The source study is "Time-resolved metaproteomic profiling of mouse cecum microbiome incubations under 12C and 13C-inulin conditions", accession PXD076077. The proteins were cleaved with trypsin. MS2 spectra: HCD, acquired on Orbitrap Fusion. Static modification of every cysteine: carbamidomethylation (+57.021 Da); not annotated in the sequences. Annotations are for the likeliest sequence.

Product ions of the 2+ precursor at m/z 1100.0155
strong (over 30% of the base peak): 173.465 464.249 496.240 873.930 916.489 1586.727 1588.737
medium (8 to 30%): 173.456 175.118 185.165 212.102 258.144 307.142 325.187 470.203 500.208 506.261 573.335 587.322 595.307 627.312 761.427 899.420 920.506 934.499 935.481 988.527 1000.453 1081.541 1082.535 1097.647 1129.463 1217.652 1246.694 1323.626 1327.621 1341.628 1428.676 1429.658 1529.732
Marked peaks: 307.142 y2+ +CK | 470.203 y3+ +Y | 899.420 y7+ | 1129.463 y9+ +DD | 1341.628 y11+ +LV | 1428.676 y12+ +S | 1529.732 y13+ +T | 1586.727 y14+ +G | 1000.453 y18++ | 500.208 b5+ | 1323.626 y11-H2O+ | 506.261 int(KVDY)
Match: AQGNEIGTSLVDDSKVDYCK, 0.99
Calculated mass: 2198.0161 Da; Mass error: +0.1 ppm; Observed mass: 2198.016 Da; Order taken from the database: A1-Q2, G3-E5, L10-V11, S14-D17, C19-K20